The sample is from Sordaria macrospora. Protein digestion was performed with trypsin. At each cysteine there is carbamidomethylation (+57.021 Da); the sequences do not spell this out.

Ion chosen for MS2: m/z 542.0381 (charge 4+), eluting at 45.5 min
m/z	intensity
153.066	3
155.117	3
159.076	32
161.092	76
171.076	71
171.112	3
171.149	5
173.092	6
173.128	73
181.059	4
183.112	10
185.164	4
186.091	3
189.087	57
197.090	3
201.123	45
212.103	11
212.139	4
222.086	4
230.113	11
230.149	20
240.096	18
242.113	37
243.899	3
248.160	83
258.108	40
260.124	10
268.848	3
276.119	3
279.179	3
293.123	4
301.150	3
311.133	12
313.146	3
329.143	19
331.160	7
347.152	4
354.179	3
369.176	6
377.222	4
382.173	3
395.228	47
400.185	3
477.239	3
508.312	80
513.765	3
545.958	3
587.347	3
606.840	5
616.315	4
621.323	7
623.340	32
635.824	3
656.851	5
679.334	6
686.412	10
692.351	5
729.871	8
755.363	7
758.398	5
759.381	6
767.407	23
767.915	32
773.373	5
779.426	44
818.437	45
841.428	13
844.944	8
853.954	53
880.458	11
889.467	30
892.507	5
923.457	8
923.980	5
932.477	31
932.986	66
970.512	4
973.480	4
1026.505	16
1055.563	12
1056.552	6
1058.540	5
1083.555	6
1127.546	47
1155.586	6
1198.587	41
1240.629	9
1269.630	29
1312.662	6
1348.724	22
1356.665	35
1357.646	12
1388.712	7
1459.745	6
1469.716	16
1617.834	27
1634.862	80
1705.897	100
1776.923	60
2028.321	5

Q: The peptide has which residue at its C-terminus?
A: Lysine [K].

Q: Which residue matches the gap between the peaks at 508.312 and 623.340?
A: The distance between the peaks is 115.028, which fits the residue mass of aspartate (D), 115.027.

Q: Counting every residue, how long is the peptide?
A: Residues: 20.

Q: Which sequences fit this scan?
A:
  ISTSAATGQHRYLGVDLFTK, probability 99%

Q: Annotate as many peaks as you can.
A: y_2 = 248.160, y_3 = 395.228, y_4 = 508.312, y_5 = 623.340, y_7 = 779.426, y_8 = 892.507, y_9 = 1055.563, y_11 = 1348.724, y_13^2 = 767.407, y_14 = 1634.862, y_15 = 1705.897, y_16 = 1776.923, y_17^2 = 932.477, y_19^4 = 513.765, b_2 = 201.123, y_2-H2O = 230.149, y_3-H2O = 377.222, y_12-NH3 = 1459.745, y_13-H2O^2 = 758.398, y_14-NH3 = 1617.834, y_15-NH3^2 = 844.944, y_16-NH3^2 = 880.458, y_17-NH3^2 = 923.980, b_2-H2O = 183.112, a_2 = 173.128, int. SA = 159.076, int. ST-CO = 161.092, int. ST-H2O = 171.076, int. LG = 171.112, int. AT = 173.092, int. ST = 189.087, int. SAA-H2O = 212.103, int. SAA = 230.113, int. TSA-H2O = 242.113, int. STS-H2O = 258.108, int. TSA = 260.124, int. STS = 276.119, int. AATG = 301.150, int. TSAA = 331.160, int. STSA = 347.152, y_13^2 M+1 = 767.915, y_17^2 M+1 = 932.986